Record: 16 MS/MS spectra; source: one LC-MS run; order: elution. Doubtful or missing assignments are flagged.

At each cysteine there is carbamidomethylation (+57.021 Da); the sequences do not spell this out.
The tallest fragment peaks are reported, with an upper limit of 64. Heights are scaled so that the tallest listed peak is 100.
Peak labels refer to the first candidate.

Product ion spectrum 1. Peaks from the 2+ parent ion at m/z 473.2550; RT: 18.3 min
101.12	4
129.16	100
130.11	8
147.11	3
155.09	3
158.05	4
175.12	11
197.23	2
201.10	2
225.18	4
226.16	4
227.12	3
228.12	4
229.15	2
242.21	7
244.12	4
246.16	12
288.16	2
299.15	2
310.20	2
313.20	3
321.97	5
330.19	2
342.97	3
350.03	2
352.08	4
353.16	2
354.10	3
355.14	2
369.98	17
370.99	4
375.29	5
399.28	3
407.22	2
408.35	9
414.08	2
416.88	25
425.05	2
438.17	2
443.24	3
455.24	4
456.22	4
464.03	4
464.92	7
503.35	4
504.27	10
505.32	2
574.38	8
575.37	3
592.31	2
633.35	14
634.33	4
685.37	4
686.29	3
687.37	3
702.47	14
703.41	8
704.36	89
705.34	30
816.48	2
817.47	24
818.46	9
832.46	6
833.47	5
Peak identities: 175.12 (y1+), 246.16 (y2+), 375.29 (y3+), 504.27 (y4+), 633.35 (y5+), 704.36 (y6+), 832.46 (y7+), 416.88 (y7++), 242.21 (b2+), 313.20 (b3+), 225.18 (b2-NH3+), 505.32 (y4+ isotope), 634.33 (y5+ isotope), 705.34 (y6+ isotope)
Candidate: IKAEEEAR (0.50); alternatively LKAEEEAR (0.50)
The sequence fits with Ile and with Leu.

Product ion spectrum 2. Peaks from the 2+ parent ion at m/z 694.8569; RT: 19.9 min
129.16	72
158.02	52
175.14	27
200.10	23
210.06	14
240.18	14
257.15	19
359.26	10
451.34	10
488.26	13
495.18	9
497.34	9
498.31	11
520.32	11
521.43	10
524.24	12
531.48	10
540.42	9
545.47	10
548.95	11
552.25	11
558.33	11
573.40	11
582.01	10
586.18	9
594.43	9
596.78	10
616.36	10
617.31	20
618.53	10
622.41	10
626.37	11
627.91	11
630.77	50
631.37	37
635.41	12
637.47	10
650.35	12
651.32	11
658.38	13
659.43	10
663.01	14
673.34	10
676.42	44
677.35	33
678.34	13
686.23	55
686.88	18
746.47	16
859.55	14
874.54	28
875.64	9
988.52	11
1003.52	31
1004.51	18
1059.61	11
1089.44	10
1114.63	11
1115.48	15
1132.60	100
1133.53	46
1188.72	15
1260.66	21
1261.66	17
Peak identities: 175.14 (y1+), 359.26 (y3+), 488.26 (y4+), 617.31 (y5+), 746.47 (y6+), 874.54 (y7+), 1003.52 (y8+), 1132.60 (y9+), 1260.66 (y10+), 630.77 (y10++), 257.15 (b2+), 240.18 (b2-NH3+), 497.34 (b4-H2O+), 498.31 (b4-NH3+), 626.37 (b5-NH3+), 686.23 (precursor-H2O++), 875.64 (y7+ isotope), 1004.51 (y8+ isotope), 1133.53 (y9+ isotope), 1261.66 (y10+ isotope)
Candidate: KKEEQEEELAR (0.99)

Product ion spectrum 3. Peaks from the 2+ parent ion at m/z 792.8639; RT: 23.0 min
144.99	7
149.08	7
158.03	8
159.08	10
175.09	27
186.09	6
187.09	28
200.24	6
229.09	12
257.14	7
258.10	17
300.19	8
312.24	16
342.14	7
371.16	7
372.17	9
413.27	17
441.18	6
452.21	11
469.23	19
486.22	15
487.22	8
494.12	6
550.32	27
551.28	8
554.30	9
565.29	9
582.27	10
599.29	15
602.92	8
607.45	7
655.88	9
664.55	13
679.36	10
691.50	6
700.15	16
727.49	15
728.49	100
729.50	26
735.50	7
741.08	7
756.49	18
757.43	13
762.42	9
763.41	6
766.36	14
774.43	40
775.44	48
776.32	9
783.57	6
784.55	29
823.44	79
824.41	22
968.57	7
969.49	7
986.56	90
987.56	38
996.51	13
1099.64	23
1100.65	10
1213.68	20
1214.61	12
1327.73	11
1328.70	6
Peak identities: 175.09 (y1+), 312.24 (y2+), 413.27 (y3+), 550.32 (y4+), 679.36 (y5+), 766.36 (y6+), 823.44 (y7+), 986.56 (y8+), 1099.64 (y9+), 1213.68 (y10+), 607.45 (y10++), 1327.73 (y11+), 664.55 (y11++), 700.15 (y12++), 735.50 (y13++), 187.09 (b2+), 258.10 (b3+), 372.17 (b4+), 486.22 (b5+), 599.29 (b6+), 762.42 (b7+), 158.03 (y1-NH3+), 968.57 (y8-H2O+), 469.23 (b5-NH3+), 582.27 (b6-NH3+), 159.08 (a2+), 551.28 (y4+ isotope), 824.41 (y7+ isotope), 987.56 (y8+ isotope), 1100.65 (y9+ isotope), 1214.61 (y10+ isotope), 1328.70 (y11+ isotope)
Candidate: DAANNLYGSEHTHR (0.99)

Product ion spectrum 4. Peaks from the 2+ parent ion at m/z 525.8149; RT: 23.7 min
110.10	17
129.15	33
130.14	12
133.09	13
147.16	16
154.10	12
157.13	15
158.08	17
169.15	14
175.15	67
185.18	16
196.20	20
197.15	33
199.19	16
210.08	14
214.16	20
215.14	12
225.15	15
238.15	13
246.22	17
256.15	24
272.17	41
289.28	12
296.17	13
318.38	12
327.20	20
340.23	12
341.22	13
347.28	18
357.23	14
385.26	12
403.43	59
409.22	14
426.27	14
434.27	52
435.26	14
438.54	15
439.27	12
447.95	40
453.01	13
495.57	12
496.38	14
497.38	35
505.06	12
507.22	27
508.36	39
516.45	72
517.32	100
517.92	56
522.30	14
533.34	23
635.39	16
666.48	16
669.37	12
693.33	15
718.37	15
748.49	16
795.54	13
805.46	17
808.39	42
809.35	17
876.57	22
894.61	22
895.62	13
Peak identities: 175.15 (y1+), 666.48 (y5+), 795.54 (y6+), 894.61 (y7+), 447.95 (y7++), 256.15 (b2+), 385.26 (b3+), 522.30 (b4+), 635.39 (b5+), 748.49 (b6+), 876.57 (b7+), 157.13 (y1-H2O+), 158.08 (y1-NH3+), 238.15 (b2-H2O+), 129.15 (a1+), 357.23 (a3+), 516.45 (precursor-H2O++), 110.10 (immonium H), 895.62 (y7+ isotope)
Candidate: RVEHILQR (0.99)

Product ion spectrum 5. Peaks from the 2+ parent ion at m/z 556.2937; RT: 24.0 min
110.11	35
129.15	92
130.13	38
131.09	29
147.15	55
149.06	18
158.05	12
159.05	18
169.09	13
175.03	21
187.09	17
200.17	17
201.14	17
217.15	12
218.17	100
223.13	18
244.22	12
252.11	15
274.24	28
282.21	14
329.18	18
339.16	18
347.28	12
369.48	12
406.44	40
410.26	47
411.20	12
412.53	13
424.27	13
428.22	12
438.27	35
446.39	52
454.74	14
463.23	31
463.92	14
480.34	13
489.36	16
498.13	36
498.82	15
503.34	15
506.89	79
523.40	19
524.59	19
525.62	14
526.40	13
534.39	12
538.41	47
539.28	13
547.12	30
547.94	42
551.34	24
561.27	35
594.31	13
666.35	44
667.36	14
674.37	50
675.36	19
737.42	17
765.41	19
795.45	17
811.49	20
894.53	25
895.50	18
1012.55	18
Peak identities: 147.15 (y1+), 218.17 (y2+), 347.28 (y3+), 446.39 (y4+), 561.27 (y5+), 674.37 (y6+), 811.49 (y7+), 406.44 (y7++), 463.23 (y8++), 1012.55 (y9+), 506.89 (y9++), 187.09 (b2+), 438.27 (b4+), 551.34 (b5+), 666.35 (b6+), 765.41 (b7+), 894.53 (b8+), 129.15 (y1-H2O+), 200.17 (y2-H2O+), 201.14 (y2-NH3+), 169.09 (b2-H2O+), 534.39 (b5-NH3+), 410.26 (a4+), 737.42 (a7+), 110.11 (immonium H), 667.36 (b6+ isotope), 675.36 (y6+ isotope), 895.50 (b8+ isotope)
Candidate: VSNHIDVEAK (0.99)

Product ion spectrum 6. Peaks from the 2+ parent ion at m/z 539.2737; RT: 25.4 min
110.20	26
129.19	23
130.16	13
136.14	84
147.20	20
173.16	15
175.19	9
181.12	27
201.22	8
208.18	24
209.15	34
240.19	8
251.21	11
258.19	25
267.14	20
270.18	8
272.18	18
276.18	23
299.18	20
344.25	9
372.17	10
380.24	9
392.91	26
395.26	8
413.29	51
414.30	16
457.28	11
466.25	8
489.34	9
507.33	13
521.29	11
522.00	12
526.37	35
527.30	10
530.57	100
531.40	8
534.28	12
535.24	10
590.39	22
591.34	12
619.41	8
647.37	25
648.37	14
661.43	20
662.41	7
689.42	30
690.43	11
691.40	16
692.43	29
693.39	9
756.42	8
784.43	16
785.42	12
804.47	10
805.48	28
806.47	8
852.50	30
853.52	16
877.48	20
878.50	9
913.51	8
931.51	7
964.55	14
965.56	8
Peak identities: 147.20 (y1+), 276.18 (y2+), 413.29 (y3+), 526.37 (y4+), 689.42 (y5+), 852.50 (y6+), 129.19 (y1-H2O+), 258.19 (y2-H2O+), 395.26 (y3-H2O+), 208.18 (b2-H2O+), 209.15 (b2-NH3+), 372.17 (b3-NH3+), 534.28 (b4-H2O+), 647.37 (b5-H2O+), 784.43 (b6-H2O+), 913.51 (b7-H2O+), 530.57 (precursor-H2O++), 110.20 (immonium H), 136.14 (immonium Y), 414.30 (y3+ isotope), 527.30 (y4+ isotope), 690.43 (y5+ isotope), 853.52 (y6+ isotope)
Candidate: QPYYIHEK (0.99)

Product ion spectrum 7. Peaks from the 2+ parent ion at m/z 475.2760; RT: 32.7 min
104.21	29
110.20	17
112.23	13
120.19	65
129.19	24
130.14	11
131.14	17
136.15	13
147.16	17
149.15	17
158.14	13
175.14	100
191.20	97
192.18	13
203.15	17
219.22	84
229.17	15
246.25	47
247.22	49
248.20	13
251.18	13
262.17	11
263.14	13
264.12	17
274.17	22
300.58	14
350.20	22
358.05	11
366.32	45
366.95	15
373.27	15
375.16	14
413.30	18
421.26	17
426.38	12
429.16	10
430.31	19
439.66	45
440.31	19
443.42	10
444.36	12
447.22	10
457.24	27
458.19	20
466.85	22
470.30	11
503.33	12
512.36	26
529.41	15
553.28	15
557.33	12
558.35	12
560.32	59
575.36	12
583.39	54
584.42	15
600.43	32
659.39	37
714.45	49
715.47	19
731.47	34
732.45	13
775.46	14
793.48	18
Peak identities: 175.14 (y1+), 430.31 (y3+), 529.41 (y4+), 600.43 (y5+), 731.47 (y6+), 366.32 (y6++), 439.66 (y7++), 219.22 (b2+), 350.20 (b3+), 421.26 (b4+), 775.46 (b7+), 158.14 (y1-NH3+), 413.30 (y3-NH3+), 512.36 (y4-NH3+), 191.20 (a2+), 104.21 (immonium M), 120.19 (immonium F), 732.45 (y6+ isotope)
Candidate: AFMAVVRR (0.99)

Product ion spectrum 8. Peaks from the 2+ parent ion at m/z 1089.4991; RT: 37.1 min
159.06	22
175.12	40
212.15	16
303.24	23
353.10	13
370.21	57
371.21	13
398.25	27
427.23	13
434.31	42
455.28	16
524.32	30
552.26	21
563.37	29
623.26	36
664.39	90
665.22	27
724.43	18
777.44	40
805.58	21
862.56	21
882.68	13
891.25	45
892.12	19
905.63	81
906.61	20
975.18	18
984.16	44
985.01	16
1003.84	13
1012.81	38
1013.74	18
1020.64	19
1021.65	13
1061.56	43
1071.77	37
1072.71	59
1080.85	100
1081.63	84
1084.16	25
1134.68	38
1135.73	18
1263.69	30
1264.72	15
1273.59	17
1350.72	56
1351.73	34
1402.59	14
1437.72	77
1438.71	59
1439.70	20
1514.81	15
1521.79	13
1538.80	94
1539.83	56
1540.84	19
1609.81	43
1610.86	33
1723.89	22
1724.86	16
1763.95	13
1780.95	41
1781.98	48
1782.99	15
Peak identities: 175.12 (y1+), 303.24 (y2+), 434.31 (y3+), 563.37 (y4+), 664.39 (y5+), 777.44 (y6+), 905.63 (y7+), 1020.64 (y8+), 1134.68 (y9+), 1263.69 (y10+), 1350.72 (y11+), 1437.72 (y12+), 1538.80 (y13+), 1609.81 (y14+), 805.58 (y14++), 1723.89 (y15+), 862.56 (y15++), 1780.95 (y16+), 891.25 (y16++), 984.16 (y17++), 1012.81 (y18++), 212.15 (b3+), 398.25 (b4+), 455.28 (b5+), 1273.59 (b13+), 1514.81 (b15+), 1521.79 (y13-NH3+), 1763.95 (y16-NH3+), 975.18 (y17-H2O++), 552.26 (b6-NH3+), 724.43 (b8-NH3+), 427.23 (a5+), 1080.85 (precursor-H2O++), 159.06 (immonium W), 665.22 (y5+ isotope), 906.61 (y7+ isotope), 1021.65 (y8+ isotope), 1135.73 (y9+ isotope), 1264.72 (y10+ isotope), 1351.73 (y11+ isotope), 1438.71 (y12+ isotope), 1539.83 (y13+ isotope), 1610.86 (y14+ isotope), 1724.86 (y15+ isotope), 1781.98 (y16+ isotope)
Candidate: GPGWGNATSSENDKITEMQR (0.99)

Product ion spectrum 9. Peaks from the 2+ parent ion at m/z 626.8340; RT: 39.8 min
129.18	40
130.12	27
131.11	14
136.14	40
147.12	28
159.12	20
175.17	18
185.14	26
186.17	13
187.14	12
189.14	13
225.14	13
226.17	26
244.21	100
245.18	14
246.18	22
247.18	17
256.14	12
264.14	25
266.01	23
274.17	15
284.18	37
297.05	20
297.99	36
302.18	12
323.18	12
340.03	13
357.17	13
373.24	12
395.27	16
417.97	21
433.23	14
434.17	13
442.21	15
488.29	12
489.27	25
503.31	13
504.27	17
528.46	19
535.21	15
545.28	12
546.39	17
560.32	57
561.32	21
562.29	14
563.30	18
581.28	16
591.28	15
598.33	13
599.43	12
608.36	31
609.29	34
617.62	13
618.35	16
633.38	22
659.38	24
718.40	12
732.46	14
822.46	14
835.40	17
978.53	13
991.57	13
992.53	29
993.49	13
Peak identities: 147.12 (y1+), 244.21 (y2+), 129.18 (y1-H2O+), 226.17 (y2-H2O+), 274.17 (b2-H2O+), 373.24 (b3-H2O+), 488.29 (b4-H2O+), 489.27 (b4-NH3+), 991.57 (b8-H2O+), 992.53 (b8-NH3+), 264.14 (a2+), 136.14 (immonium Y), 993.49 (b8-NH3+ isotope)
Candidate: QYVDFIKDPK (0.90)

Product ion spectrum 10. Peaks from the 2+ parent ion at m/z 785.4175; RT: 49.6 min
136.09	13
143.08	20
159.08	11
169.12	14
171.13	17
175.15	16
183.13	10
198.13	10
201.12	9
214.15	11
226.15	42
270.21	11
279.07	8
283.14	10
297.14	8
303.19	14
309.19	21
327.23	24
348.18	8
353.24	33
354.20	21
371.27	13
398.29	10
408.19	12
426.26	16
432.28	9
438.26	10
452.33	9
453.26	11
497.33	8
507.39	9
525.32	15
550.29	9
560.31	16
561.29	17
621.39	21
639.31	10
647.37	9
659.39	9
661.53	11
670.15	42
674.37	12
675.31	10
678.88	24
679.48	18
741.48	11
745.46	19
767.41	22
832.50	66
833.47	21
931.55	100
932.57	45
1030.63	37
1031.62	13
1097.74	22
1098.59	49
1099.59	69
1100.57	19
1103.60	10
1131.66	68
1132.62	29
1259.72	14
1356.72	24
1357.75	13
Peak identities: 175.15 (y1+), 303.19 (y2+), 432.28 (y3+), 561.29 (y4+), 674.37 (y5+), 745.46 (y6+), 832.50 (y7+), 931.55 (y8+), 1030.63 (y9+), 1131.66 (y10+), 1259.72 (y11+), 1356.72 (y12+), 678.88 (y12++), 143.08 (b2+), 214.15 (b3+), 639.31 (b7+), 670.15 (y12-H2O++), 621.39 (b7-H2O+), 283.14 (a4+), 833.47 (y7+ isotope), 932.57 (y8+ isotope), 1031.62 (y9+ isotope), 1132.62 (y10+ isotope), 1357.75 (y12+ isotope)
Candidate: AAAPQTVVSALEEQR (0.99)

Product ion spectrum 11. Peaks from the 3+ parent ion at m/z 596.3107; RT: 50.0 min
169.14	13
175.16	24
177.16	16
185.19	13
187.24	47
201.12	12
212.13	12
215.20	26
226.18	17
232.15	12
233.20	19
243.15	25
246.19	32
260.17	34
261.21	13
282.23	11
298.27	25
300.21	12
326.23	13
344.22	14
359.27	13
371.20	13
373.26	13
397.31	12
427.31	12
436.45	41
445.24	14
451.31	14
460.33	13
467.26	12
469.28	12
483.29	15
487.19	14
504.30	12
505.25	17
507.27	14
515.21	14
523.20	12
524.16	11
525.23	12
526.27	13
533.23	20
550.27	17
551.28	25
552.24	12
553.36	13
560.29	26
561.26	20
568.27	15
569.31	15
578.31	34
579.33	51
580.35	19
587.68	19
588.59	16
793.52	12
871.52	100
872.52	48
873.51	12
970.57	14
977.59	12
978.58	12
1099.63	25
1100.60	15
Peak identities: 175.16 (y1+), 451.31 (y3+), 226.18 (y3++), 580.35 (y4+), 359.27 (y5++), 871.52 (y7+), 436.45 (y7++), 970.57 (y8+), 1099.63 (y9+), 550.27 (y9++), 260.17 (b2+), 373.26 (b3+), 187.24 (b3++), 507.27 (b9++), 232.15 (a2+), 872.52 (y7+ isotope), 1100.60 (y9+ isotope)
Candidate: VCLTTIEVPGHEYLR (0.99)

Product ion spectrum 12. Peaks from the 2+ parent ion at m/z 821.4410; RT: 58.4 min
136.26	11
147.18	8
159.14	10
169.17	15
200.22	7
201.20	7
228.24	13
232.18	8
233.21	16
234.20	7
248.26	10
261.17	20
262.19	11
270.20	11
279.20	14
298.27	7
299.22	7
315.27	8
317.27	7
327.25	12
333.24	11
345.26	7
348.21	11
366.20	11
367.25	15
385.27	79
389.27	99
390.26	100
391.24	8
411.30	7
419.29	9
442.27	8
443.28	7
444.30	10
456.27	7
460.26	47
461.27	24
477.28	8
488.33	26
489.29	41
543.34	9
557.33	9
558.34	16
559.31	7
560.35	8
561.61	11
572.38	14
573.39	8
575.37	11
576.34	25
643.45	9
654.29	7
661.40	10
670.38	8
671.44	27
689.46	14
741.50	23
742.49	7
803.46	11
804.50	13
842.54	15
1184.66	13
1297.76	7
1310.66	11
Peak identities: 147.18 (y1+), 248.26 (y2+), 460.26 (y4+), 573.39 (y5+), 741.50 (y7+), 842.54 (y8+), 1184.66 (y11+), 1297.76 (y12+), 232.18 (b3+), 572.38 (b6+), 442.27 (y4-H2O+), 327.25 (b4-H2O+), 670.38 (b7-NH3+), 317.27 (a4+), 742.49 (y7+ isotope)
Candidate: SGSILNDITPALPDTK (0.90)

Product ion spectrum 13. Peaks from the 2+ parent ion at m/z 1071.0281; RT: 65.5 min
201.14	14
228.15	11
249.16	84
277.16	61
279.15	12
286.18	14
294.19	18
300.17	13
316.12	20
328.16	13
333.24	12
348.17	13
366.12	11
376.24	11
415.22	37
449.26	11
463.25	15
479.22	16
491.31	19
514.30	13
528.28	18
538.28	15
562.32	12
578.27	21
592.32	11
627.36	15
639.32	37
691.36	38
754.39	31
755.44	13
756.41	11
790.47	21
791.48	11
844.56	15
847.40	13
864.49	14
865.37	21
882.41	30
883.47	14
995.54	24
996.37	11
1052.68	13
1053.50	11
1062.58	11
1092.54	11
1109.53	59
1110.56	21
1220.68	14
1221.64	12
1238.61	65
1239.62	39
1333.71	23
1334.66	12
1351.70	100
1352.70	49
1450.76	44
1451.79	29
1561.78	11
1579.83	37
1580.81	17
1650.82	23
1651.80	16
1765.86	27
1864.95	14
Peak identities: 294.19 (y2+), 538.28 (y4+), 639.32 (y5+), 754.39 (y6+), 882.41 (y7+), 995.54 (y8+), 1109.53 (y9+), 1238.61 (y10+), 1351.70 (y11+), 1450.76 (y12+), 1579.83 (y13+), 1650.82 (y14+), 1765.86 (y15+), 1864.95 (y16+), 277.16 (b2+), 376.24 (b3+), 491.31 (b4+), 562.32 (b5+), 691.36 (b6+), 790.47 (b7+), 864.49 (y7-H2O+), 865.37 (y7-NH3+), 1092.54 (y9-NH3+), 1220.68 (y10-H2O+), 1333.71 (y11-H2O+), 1561.78 (y13-H2O+), 249.16 (a2+), 348.17 (a3+), 463.25 (a4+), 755.44 (y6+ isotope), 791.48 (b7+ isotope), 996.37 (y8+ isotope), 1110.56 (y9+ isotope), 1221.64 (y10-H2O+ isotope), 1239.62 (y10+ isotope), 1352.70 (y11+ isotope), 1451.79 (y12+ isotope), 1580.81 (y13+ isotope), 1651.80 (y14+ isotope)
Candidate: YIVDAEVLENIQDTDEFK (0.90)

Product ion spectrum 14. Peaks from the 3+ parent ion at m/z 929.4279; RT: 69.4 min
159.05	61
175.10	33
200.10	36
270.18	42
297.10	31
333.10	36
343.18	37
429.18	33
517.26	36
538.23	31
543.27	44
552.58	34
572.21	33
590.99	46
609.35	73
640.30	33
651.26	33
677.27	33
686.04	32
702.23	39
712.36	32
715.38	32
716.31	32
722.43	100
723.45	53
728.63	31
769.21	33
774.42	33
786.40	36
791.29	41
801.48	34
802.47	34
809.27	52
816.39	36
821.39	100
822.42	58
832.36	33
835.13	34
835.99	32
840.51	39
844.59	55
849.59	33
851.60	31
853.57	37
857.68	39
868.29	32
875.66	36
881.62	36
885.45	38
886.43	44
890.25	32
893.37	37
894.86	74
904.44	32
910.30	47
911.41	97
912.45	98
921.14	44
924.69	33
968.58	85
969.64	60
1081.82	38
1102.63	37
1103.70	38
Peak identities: 175.10 (y1+), 538.23 (y4+), 609.35 (y5+), 722.43 (y6+), 821.39 (y7+), 968.58 (y8+), 886.43 (y16++), 159.05 (b2+), 774.42 (b15++), 853.57 (b17++), 723.45 (y6+ isotope), 822.42 (y7+ isotope), 969.64 (y8+ isotope)
Candidate: SATDSDAETHAATCESALFVLAEFSR (0.90)

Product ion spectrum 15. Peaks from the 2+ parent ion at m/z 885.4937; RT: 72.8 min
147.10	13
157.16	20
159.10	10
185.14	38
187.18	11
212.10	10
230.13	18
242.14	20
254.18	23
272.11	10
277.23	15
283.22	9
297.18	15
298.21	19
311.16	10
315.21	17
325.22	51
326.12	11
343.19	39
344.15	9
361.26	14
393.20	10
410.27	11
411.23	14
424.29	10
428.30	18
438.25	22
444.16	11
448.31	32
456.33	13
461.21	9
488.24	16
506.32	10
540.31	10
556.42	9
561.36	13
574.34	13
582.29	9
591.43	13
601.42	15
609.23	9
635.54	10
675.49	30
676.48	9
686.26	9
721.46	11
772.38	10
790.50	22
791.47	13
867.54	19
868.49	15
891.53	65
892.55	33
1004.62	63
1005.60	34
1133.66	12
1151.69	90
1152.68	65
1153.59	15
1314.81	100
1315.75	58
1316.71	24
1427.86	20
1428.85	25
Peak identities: 147.10 (y1+), 361.26 (y3+), 448.31 (y4+), 561.36 (y5+), 675.49 (y6+), 790.50 (y7+), 891.53 (y8+), 1004.62 (y9+), 1151.69 (y10+), 1314.81 (y11+), 1427.86 (y12+), 185.14 (b2+), 242.14 (b3+), 343.19 (b4+), 456.33 (b5+), 772.38 (y7-H2O+), 1133.66 (y10-H2O+), 325.22 (b4-H2O+), 438.25 (b5-H2O+), 601.42 (b6-H2O+), 157.16 (a2+), 315.21 (a4+), 428.30 (a5+), 591.43 (a6+), 676.48 (y6+ isotope), 791.47 (y7+ isotope), 892.55 (y8+ isotope), 1005.60 (y9+ isotope), 1152.68 (y10+ isotope), 1315.75 (y11+ isotope)
Candidate: LAGTLYFLTDNLSTLK (0.99)

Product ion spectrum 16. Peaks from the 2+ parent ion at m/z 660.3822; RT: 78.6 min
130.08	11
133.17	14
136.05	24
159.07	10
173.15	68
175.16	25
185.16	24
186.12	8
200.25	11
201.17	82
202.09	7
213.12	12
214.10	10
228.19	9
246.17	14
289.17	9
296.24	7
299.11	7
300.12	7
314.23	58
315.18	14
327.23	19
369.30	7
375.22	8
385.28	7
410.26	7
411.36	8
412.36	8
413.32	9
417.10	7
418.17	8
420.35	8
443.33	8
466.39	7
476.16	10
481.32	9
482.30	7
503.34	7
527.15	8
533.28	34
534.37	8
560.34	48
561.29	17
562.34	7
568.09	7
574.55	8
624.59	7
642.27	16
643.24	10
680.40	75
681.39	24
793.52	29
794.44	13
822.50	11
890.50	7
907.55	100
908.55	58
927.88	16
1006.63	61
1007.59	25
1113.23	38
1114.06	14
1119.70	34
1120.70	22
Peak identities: 175.16 (y1+), 476.16 (y4+), 533.28 (y5+), 680.40 (y6+), 793.52 (y7+), 907.55 (y8+), 1006.63 (y9+), 1119.70 (y10+), 560.34 (y10++), 201.17 (b2+), 314.23 (b3+), 413.32 (b4+), 289.17 (y2-NH3+), 890.50 (y8-NH3+), 296.24 (b3-H2O+), 173.15 (a2+), 385.28 (a4+), 534.37 (y5+ isotope), 681.39 (y6+ isotope), 794.44 (y7+ isotope), 908.55 (y8+ isotope), 1007.59 (y9+ isotope), 1120.70 (y10+ isotope)
Candidate: SILVNIFGGIMR (0.99)

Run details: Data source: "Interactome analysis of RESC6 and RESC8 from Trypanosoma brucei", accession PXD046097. Sample from Trypanosoma brucei. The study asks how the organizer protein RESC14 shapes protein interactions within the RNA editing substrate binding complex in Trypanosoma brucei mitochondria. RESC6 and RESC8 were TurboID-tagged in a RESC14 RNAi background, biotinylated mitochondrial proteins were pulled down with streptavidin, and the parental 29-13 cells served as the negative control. Enzyme: trypsin. Run on Orbitrap Fusion Lumos, fragmented with HCD. Low-resolution MS/MS; allow 0.5 m/z on fragment masses.